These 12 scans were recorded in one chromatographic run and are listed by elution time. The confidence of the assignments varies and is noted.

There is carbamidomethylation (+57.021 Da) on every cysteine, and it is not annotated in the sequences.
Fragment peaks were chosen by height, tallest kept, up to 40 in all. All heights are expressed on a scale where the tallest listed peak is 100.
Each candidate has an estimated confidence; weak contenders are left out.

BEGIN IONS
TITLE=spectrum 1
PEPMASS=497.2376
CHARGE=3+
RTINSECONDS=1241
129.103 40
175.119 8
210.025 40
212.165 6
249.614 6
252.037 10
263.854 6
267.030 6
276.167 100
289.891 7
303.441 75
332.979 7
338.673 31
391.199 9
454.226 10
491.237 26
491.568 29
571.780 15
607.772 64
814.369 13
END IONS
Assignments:
175.119: y1 +R
276.167: y2 +T
391.199: y3 +D
338.673: y5^2 +ER
454.226: y11^3
814.369: b7
607.772: b10^2 +ERD
491.237: parent-H2O^3
491.568: parent-NH3^3
Putative IDs:
#1 EQERAAEERDTR (moderate, 80%)

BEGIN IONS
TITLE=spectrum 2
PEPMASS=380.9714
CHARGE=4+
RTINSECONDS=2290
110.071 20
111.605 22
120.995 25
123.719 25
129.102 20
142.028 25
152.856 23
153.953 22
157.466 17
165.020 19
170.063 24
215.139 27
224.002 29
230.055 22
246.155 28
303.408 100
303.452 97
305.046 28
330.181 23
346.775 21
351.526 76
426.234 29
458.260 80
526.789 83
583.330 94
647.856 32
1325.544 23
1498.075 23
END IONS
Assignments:
246.155: y2 +AR
330.181: y5^2 +RQE
458.260: y7^2 +KQ
526.789: y8^2 +H
351.526: y8^3
583.330: y9^2 +L
647.856: y10^2 +E
110.071: imm(H)
Putative IDs:
#1 LLELHKQRQEAR (high, 95%)
Modifications: none | Theoretical neutral mass: 1519.8583 Da | Explained intensity: 41%

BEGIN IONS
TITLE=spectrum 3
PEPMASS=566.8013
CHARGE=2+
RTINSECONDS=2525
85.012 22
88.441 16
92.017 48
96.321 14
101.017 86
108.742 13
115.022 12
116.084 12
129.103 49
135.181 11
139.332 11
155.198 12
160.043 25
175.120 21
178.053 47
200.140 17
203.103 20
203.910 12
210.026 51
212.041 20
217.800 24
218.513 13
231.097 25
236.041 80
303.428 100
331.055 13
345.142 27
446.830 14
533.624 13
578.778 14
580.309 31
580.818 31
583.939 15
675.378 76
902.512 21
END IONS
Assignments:
175.120: y1 +R
675.378: y6
902.512: y8 +NI
231.097: b2 +TE
345.142: b3 +N
203.103: a2
Putative IDs:
#1 TENISGDIKR (low, 60%)

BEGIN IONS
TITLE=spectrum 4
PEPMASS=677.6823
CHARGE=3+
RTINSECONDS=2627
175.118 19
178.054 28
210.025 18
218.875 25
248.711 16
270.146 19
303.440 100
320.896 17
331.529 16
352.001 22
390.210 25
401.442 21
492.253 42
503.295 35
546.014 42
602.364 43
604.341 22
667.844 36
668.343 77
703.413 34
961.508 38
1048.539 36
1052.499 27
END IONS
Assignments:
175.118: y1 +R
390.210: y3 +TN
503.295: y4 +I
602.364: y5 +V
703.413: y6 +T
961.508: y9 +GSN
1048.539: y10 +S
492.253: b10^2
Putative IDs:
#1 VRNVGNTGNASGSNTVITNR (high, 90%)
Modifications: none | Theoretical neutral mass: 2030.0253 Da | Explained intensity: 36%

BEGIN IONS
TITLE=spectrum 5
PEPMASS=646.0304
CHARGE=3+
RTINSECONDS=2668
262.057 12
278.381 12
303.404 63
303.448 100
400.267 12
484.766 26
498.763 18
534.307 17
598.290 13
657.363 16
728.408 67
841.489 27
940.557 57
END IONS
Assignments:
400.267: y3 +PKR
657.363: y5 +QE
728.408: y6 +A
841.489: y7 +L
940.557: y8 +V
498.763: b9^2
Putative IDs:
#1 (+42.01)-GTKRPNNSVVLAQEPKR (high, 90%)
Modifications: acetylation on the N-terminus | Theoretical neutral mass: 1935.0650 Da | Explained intensity: 44%

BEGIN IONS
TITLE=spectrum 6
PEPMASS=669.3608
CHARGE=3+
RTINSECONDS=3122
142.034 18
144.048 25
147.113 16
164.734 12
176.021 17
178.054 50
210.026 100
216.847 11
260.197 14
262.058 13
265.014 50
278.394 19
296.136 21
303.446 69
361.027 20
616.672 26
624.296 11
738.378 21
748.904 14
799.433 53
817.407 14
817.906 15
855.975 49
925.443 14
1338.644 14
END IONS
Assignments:
147.113: y1 +K
260.197: y2 +I
748.904: y13^2
799.433: y14^2 +T
855.975: y15^2 +I
616.672: y16^3 +H
296.136: b3 +ASH
817.407: b15^2
817.906: b15^2 M+1
Putative IDs:
#1 ASHITAQPEREANLDLIK (high, 90%)
Modifications: none | Theoretical neutral mass: 2005.0593 Da | Explained intensity: 32%

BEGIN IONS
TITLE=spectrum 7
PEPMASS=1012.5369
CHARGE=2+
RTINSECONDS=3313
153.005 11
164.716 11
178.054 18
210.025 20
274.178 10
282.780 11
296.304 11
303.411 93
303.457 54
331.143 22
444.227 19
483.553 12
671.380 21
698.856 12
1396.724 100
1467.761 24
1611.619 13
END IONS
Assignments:
671.380: y6
1396.724: y13
698.856: y13^2
1467.761: y14 +A
331.143: b3 +AMQ
444.227: b4 +L
Putative IDs:
#1 AMQLLAPDAANKEPQSLAR (high, 90%)
Modifications: none | Theoretical neutral mass: 2023.0521 Da | Explained intensity: 43%

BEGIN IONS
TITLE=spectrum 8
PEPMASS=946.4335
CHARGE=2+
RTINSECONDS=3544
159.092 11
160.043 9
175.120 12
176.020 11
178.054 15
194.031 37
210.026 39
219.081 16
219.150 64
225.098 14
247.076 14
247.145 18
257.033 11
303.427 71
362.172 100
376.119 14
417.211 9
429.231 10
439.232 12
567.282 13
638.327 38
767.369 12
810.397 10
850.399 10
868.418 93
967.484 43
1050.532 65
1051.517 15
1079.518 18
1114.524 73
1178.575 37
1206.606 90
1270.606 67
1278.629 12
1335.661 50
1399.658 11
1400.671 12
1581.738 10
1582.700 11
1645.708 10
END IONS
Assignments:
175.120: y1 +R
439.232: y3 +YT
638.327: y5 +AQ
767.369: y6 +E
868.418: y7 +T
967.484: y8 +V
1114.524: y9 +M(+15.99)
1270.606: y11 +GV
1399.658: y12 +E
1645.708: y14 +DM
247.145: b2 +FV
362.172: b3 +D
850.399: y7-H2O
1335.661: y12-CH4SO
219.150: a2
219.081: internal-DM-CO
247.076: internal-DM
376.119: internal-DME
1400.671: y12 M+1
Putative IDs:
#1 FVDMEGVM(+15.99)VTEAQYTR (very high, 99%)
Modifications: oxidation on M8 | Theoretical neutral mass: 1890.8492 Da | Explained intensity: 56%

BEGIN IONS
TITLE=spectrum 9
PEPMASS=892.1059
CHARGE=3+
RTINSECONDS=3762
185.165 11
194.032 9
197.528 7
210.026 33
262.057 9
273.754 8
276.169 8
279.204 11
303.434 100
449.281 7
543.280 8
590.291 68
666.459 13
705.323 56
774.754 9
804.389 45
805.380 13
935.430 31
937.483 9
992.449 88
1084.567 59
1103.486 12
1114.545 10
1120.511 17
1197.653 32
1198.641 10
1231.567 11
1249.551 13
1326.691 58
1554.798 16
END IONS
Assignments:
276.169: y2 +TR
590.291: y5 +GQE
705.323: y6 +D
804.389: y7 +V
935.430: y8 +M
992.449: y9 +G
1120.511: y10 +Q
1249.551: y11 +E
1084.567: b9
1197.653: b10 +I
1326.691: b11 +E
1554.798: b13 +VE
1103.486: y10-NH3
185.165: a2
Putative IDs:
#1 LVNEERTLEIEVEQGMVDGQETR (very high, 99%)
Modifications: none | Theoretical neutral mass: 2673.2916 Da | Explained intensity: 66%

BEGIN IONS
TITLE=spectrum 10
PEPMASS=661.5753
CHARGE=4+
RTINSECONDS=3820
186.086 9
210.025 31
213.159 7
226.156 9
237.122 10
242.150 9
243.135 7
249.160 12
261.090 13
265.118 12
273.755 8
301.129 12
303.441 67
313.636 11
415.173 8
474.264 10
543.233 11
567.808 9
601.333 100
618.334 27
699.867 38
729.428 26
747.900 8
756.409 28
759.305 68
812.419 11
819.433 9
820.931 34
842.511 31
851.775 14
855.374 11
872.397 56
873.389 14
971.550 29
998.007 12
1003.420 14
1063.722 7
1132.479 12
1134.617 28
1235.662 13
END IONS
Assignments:
601.333: y5
729.428: y6 +K
842.511: y7 +L
971.550: y8 +E
1134.617: y9 +Y
567.808: y9^2
1235.662: y10 +T
618.334: y10^2
699.867: y11^2 +Y
756.409: y12^2 +L
820.931: y13^2 +E
301.129: b2 +HY
415.173: b3 +N
543.233: b4 +Q
759.305: b6 +TD
872.397: b7 +L
1003.420: b8 +M
1132.479: b9 +E
747.900: y12-NH3^2
812.419: y13-NH3^2
313.636: b5-H2O^2
855.374: b7-NH3
226.156: internal-KP
237.122: internal-YT-CO
243.135: internal-EL
261.090: internal-ME
265.118: internal-YT
Putative IDs:
#1 HYNQTDLMELYTYELKPTVER (very high, 99%)
Modifications: none | Theoretical neutral mass: 2642.2687 Da | Explained intensity: 75%

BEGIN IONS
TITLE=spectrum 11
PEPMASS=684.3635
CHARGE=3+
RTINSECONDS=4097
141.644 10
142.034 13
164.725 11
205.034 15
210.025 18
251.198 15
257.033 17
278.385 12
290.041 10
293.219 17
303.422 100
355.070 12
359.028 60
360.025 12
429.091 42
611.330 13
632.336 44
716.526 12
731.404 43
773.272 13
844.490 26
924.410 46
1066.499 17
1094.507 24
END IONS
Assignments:
632.336: y5
731.404: y6 +V
844.490: y7 +I
924.410: b9
1094.507: b11 +VA
Putative IDs:
#1 HSLVGAEDDVALIVTDLQR (high, 90%)
Modifications: none | Theoretical neutral mass: 2050.0695 Da | Explained intensity: 30%

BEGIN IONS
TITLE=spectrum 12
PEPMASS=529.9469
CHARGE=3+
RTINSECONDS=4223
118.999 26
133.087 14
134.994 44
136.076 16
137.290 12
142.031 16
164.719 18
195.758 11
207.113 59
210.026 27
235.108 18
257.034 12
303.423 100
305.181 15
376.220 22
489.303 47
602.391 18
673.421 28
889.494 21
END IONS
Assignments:
305.181: y3 +SAK
376.220: y4 +A
489.303: y5 +L
602.391: y6 +L
673.421: y7 +A
889.494: y9 +SE
235.108: b2 +SF
207.113: a2
136.076: imm(Y)
Putative IDs:
#1 SFYTSISEALLASAK (very high, 99%)
Modifications: none | Theoretical neutral mass: 1586.8192 Da | Explained intensity: 46%

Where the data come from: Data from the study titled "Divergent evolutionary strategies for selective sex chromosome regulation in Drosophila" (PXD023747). The sample was prepared from Drosophila virilis. Recorded for this sample: treatment: FLAG-only control pull-down; extract: anti-FLAG affinity purification, on-bead tryptic digest. The sample was digested using trypsin. MS2 spectra: HCD, acquired on Q Exactive HF.